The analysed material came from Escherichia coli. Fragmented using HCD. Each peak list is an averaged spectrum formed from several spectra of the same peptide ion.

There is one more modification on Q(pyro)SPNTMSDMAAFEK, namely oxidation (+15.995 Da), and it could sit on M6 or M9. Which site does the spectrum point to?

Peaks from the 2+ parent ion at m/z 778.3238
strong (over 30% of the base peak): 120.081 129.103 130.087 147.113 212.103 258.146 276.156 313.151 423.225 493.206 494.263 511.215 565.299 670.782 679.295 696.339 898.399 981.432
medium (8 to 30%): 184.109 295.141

y6 at 696.339 and y8 at 898.399: consistent with M6, not with M9. The modification is placed on M6, which gives Q(pyro)SPNTM(ox)SDMAAFEK.

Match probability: 99%
Peaks accounted for:
imm(F): 120.08
y1-H2O: 129.10
y1-NH3: 130.09
y1: 147.11
int PN-CO: 184.11
int PN: 212.10
y2-H2O: 258.15
y2: 276.16
int PNT-H2O: 295.14
int PNT: 313.15
y3: 423.23
b5-H2O: 493.21
y4: 494.26
b5: 511.22
y5: 565.30
y12-NH3++: 670.78
y12++: 679.30
y6: 696.34
y8: 898.40
y9-CH4SO: 981.43